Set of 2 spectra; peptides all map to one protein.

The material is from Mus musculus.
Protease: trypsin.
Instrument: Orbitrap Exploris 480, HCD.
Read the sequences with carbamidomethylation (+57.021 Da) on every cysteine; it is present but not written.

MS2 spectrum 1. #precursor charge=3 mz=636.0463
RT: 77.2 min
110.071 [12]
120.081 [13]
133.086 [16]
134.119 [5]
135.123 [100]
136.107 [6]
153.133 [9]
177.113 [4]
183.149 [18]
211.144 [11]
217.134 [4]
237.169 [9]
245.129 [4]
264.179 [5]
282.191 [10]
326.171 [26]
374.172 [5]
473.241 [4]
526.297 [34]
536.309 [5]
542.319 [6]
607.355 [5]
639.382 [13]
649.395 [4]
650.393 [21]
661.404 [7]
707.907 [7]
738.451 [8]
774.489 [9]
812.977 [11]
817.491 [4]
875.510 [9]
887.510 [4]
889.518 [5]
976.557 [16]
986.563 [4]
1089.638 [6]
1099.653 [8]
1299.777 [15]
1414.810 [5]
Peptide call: K(+6)FPLDPLITHVLPFEK(+6) - secure, 99%
Peak labels: {"110.071": "imm. H", "120.081": "imm. F", "133.086": "b2-NH3(2+)", "135.123": "y1-H2O", "136.107": "y1-NH3", "153.133": "y1", "183.149": "internal PL-CO", "211.144": "internal PL", "217.134": "internal FP-CO", "245.129": "internal FP", "264.179": "b2-H2O", "282.191": "b2", "326.171": "internal PLD", "374.172": "internal PFE", "473.241": "internal FPLD", "526.297": "y4", "536.309": "internal PLDPL", "542.319": "y14(3+)", "607.355": "b5", "639.382": "y5", "649.395": "internal PLDPLI", "650.393": "y11(2+)", "661.404": "internal PLITHV", "707.907": "y12(2+)", "738.451": "y6", "812.977": "b14(2+)", "817.491": "b7", "875.510": "y7", "976.557": "y8", "1089.638": "y9", "1299.777": "y11", "1414.810": "y12"}

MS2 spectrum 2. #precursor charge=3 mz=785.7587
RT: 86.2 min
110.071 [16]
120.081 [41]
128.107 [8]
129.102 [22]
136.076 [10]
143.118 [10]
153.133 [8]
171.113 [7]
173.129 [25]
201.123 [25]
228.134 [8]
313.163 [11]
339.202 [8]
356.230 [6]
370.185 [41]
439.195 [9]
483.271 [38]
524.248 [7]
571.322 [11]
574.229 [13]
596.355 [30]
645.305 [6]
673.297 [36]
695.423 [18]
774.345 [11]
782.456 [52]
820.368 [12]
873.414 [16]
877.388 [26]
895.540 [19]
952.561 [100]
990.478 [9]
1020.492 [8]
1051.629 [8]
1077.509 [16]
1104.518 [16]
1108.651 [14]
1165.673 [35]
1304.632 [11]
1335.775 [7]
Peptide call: VTPGSTCAVFGLGGVGLSVIIGCK(+6) - secure, 99%
Peak labels: {"120.081": "imm. F", "143.118": "internal AV-CO", "153.133": "y1", "171.113": "internal AV", "173.129": "a2", "201.123": "b2", "228.134": "internal GLG", "313.163": "y2", "370.185": "y3", "483.271": "y4", "574.229": "internal PGSTCA", "596.355": "y5", "695.423": "y6", "774.345": "b8", "782.456": "y7", "873.414": "b9", "895.540": "y8", "952.561": "y9", "1020.492": "b10", "1051.629": "y10", "1077.509": "b11", "1108.651": "y11", "1165.673": "y12", "1304.632": "b14", "1335.775": "y14"}

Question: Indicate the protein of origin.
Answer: Alcohol dehydrogenase 1 (Adh1, P00329).

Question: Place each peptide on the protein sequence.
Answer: VTPGSTCAVFGLGGVGLSVIIGCK (190-213), KFPLDPLITHVLPFEK (340-355).

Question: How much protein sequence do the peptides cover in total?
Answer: That is 40 of 375 residues, so 11%.